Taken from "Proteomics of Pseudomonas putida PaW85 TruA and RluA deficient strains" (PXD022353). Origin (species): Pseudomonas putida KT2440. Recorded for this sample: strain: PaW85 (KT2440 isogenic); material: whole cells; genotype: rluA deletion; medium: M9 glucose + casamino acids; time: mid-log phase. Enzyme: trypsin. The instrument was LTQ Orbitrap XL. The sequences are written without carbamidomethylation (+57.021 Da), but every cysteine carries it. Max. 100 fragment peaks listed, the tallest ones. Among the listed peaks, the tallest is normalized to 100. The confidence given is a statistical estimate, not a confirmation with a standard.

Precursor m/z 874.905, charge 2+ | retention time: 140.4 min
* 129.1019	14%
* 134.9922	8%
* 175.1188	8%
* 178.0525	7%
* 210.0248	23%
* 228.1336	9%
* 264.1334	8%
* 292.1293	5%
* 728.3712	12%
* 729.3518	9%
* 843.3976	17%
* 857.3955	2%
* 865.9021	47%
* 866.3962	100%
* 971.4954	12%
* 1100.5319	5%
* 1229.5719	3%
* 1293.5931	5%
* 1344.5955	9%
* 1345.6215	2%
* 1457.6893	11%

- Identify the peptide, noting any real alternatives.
  QYLDEEKDFTAFSR, probability 0.99

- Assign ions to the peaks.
  175.1188,y1
264.1334,a2
292.1293,b2
728.3712,y6
729.3518,y12^2+
843.3976,y7
865.9021,prec-H2O^2+
866.3962,prec-NH3^2+
971.4954,y8
1100.5319,y9
1229.5719,y10
1344.5955,y11
1457.6893,y12

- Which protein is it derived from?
  Nucleoid-associated protein PP_0973 (PP_0973, Q88P80), residues 72 to 85.

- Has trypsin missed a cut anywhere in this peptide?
  1 left uncut: after K7.

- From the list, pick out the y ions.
  y1, y6, y7, y8, y9, y10, y11 and y12.